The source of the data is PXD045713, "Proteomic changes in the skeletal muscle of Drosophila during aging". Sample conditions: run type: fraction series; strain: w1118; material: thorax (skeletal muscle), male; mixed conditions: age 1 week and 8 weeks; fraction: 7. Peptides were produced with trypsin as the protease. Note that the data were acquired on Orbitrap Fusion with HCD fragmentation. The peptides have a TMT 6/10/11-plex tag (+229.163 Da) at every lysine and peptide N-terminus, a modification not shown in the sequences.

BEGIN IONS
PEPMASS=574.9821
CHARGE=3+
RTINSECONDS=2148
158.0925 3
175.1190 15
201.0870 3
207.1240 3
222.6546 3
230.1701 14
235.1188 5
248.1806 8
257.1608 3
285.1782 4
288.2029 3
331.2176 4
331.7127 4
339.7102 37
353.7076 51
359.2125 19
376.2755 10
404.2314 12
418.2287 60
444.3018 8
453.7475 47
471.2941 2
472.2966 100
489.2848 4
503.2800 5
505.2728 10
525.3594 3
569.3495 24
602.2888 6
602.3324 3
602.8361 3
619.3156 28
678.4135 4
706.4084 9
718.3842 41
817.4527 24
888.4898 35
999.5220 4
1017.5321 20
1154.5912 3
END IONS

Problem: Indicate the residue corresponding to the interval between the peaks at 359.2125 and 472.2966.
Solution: The interval measures 113.0841 and matches leucine or isoleucine (L/I), residue mass 113.0841.

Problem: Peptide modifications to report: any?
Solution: Nope.

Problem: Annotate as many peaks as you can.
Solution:
b(2): 472.30
b(5)^2: 418.23
b(4)^2: 353.71
b(6)^2: 453.75
y(7): 718.38
y(9): 888.49
y(6): 619.32
b(3): 569.35
y(8): 817.45
y(10): 1017.53
b(1): 359.21
y(1): 175.12
tag ion: 230.17
y(5): 505.27
b(4): 706.41
a(2): 444.30
y(6)-NH3: 602.29
b(7)^2: 503.28
internal PH: 235.12
y(10)-H2O: 999.52
a(1): 331.22
a(4): 678.41
internal PH-CO: 207.12
y(11): 1154.59
internal EA: 201.09
y(1)-NH3: 158.09
y(2)-NH3: 257.16

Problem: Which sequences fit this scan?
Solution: EIPHEAVVNSGSVR
Confidence in the match: confident

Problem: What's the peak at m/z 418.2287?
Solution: What appears at m/z 418.2287 is b(5)^2, namely the first 5 residues (EIPHE), charge 2+.

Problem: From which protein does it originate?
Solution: Neural-cadherin (CadN, O15943), residues 2176 to 2189.

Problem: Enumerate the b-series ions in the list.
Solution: b1, b2, b3, b4, b5, b6 and b7.